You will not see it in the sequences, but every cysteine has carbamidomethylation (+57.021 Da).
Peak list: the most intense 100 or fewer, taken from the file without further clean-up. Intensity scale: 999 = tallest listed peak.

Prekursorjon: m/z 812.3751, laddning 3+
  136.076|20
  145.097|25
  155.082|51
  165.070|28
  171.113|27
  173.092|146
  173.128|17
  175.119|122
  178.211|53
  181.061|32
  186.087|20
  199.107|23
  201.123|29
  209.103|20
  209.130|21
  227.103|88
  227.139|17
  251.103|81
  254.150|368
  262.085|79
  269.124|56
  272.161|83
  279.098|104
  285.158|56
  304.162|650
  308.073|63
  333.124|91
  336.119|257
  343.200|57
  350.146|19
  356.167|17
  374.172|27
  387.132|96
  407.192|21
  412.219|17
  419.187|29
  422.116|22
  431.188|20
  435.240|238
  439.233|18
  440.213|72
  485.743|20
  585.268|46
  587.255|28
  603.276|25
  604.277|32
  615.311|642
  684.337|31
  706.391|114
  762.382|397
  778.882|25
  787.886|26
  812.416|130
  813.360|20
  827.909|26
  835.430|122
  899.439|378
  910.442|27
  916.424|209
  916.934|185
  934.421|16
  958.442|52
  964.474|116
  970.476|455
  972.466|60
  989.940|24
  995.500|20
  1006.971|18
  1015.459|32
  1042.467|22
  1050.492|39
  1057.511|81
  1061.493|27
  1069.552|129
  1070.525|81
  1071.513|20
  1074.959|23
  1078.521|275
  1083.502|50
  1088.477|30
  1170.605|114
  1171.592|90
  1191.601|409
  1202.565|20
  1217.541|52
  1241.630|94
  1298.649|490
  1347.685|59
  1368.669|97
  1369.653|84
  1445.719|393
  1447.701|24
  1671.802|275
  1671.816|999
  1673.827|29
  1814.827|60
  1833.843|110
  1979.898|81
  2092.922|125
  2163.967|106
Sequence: ATVANM(+15.99)CPEFGATVAHFPVDER - 99%
Molecular formula: C105H159N29O34S2
Monoisotopic mass: 2434.1046 Da
Share of listed intensity explained: 66%
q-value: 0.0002
Precursor neutral mass: 2434.103 Da
Order not shown by the fragments: A1-T2, P18-V19
What each peak is: 145.097 is a2+ | 155.082 is b2-H2O+ | 171.113 is internal VA | 173.092 is b2+ | 173.128 is internal TV-CO | 175.119 is y1+ | 186.087 is internal AN | 199.107 is internal PE-CO | 201.123 is internal TV | 209.103 is internal AH | 227.103 is internal PE | 254.150 is b3-H2O+ | 262.085 is internal NM(+15.99) | 272.161 is b3+ | 285.158 is internal VAN | 304.162 is y2+ | 308.073 is internal M(+15.99)C | 333.124 is internal ANM(+15.99) | 343.200 is b4+ | 374.172 is internal PEF | 387.132 is internal CPE | 419.187 is y3+ | 422.116 is internal NM(+15.99)C | 439.233 is b5-H2O+ | 440.213 is b5-NH3+ | 485.743 is y8++ | 587.255 is b6-NH3+ | 603.276 is internal PEFGAT | 604.277 is b6+ | 615.311 is y5+ | 762.382 is y6+ | 778.882 is y14-H2O++ | 787.886 is y14++ | 899.439 is y7+ | 916.424 is y16++ | 916.934 is y16++ isotope | 970.476 is y8+ | 989.940 is y17++ | 1069.552 is y9+ | 1170.605 is y10+ | 1241.630 is y11+ | 1298.649 is y12+ | 1445.719 is y13+ | 1671.816 is y15+ | 1814.827 is y16-NH3+ | 2092.922 is y18+ | 2163.967 is y19+

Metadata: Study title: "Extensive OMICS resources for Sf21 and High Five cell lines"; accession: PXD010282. The study's record names Spodoptera frugiperda and Trichoplusia ni. Sample conditions: strain: High Five; material: cells; extract: tryptic peptides, high pH reversed-phase prefractionated; method: MaxQuant Andromeda peak list, HCD FTMS. Proteolytic enzyme: trypsin. Fragment peaks have been charge-reduced to 1+ wherever their charge could be determined.